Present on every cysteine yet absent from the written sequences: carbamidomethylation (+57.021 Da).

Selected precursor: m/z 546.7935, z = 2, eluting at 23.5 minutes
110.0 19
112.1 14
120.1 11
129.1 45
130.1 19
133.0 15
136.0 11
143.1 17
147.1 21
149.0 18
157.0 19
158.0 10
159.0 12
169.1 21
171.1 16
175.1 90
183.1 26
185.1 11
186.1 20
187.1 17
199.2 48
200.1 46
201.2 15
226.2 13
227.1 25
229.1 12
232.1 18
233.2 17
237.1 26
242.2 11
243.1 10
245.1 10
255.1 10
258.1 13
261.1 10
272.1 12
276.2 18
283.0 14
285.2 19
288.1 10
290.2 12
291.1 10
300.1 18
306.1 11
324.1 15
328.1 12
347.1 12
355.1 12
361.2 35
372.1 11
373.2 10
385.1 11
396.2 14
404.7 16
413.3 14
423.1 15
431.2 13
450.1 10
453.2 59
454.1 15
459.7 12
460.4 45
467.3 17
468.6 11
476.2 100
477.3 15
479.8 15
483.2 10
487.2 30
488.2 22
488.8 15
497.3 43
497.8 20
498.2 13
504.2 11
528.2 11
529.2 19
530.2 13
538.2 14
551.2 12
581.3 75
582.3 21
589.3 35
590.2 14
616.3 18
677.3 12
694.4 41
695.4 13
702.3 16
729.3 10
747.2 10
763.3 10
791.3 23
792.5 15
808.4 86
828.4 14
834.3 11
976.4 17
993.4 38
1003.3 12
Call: VGQNLKYDR
How sure: 0.99
Modified residues: none | Theoretical neutral mass: 1091.5724 Da | Error: +0.1 ppm | Share of listed intensity explained: 30% | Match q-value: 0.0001 | Taxon: Escherichia coli | Residues the ladder does not order: none
Peak annotations:
175.1 y1
290.2 y2
453.2 y3
581.3 y4
694.4 y5
808.4 y6
993.4 y8
497.3 y8²⁺
157.0 b2
285.2 b3
272.1 y2-H2O
677.3 y5-NH3
129.1 a2
136.0 imm. Y
454.1 y3 13C
582.3 y4 13C
695.4 y5 13C

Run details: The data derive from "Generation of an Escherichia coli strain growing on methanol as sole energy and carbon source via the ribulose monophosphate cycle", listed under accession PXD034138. The sample material stems from Escherichia coli. Experimental condition: material: cells. The proteins underwent trypsin digestion. Instrument: Orbitrap Fusion Lumos. Fragment m/z values are accurate only to about 0.5.